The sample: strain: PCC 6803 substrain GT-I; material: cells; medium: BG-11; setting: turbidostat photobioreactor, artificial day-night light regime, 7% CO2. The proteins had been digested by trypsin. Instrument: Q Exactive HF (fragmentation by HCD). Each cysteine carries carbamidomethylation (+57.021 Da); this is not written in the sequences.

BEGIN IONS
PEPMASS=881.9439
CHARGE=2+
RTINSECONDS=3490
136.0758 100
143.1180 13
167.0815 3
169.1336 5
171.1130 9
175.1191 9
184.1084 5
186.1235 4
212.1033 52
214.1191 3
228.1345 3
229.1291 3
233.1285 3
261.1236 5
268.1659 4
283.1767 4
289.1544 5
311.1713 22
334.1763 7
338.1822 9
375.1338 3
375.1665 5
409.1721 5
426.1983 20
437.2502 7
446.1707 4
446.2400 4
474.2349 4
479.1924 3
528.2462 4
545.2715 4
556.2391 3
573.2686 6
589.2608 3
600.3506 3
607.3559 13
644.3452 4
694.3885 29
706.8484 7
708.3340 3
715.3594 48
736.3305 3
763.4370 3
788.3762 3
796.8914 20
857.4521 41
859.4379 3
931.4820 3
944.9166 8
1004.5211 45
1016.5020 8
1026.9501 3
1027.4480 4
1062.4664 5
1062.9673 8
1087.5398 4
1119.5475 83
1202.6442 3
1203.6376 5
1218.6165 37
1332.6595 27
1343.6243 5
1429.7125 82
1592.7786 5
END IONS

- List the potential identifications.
  GIYPNVDFYSGLVYR
Estimated probability: 99%

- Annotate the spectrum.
  136.0758 (Y immonium), 143.1180 (a2), 171.1130 (b2), 175.1191 (y1), 184.1084 (int PN-CO), 186.1235 (int NV-CO), 212.1033 (int PN), 214.1191 (int NV), 233.1285 (int YP-CO), 261.1236 (int YP), 311.1713 (int PNV), 334.1763 (b3), 338.1822 (y2), 375.1665 (int YPN), 426.1983 (int PNVD), 437.2502 (y3), 474.2349 (int YPNV), 528.2462 (b5-NH3), 545.2715 (b5), 573.2686 (int PNVDF), 607.3559 (y5), 644.3452 (b6), 694.3885 (y6), 706.8484 (y12-NH3²⁺), 715.3594 (y12²⁺), 736.3305 (int PNVDFY), 788.3762 (y13-NH3²⁺), 796.8914 (y13²⁺), 857.4521 (y7), 1004.5211 (y8), 1119.5475 (y9), 1218.6165 (y10), 1332.6595 (y11), 1429.7125 (y12), 1592.7786 (y13)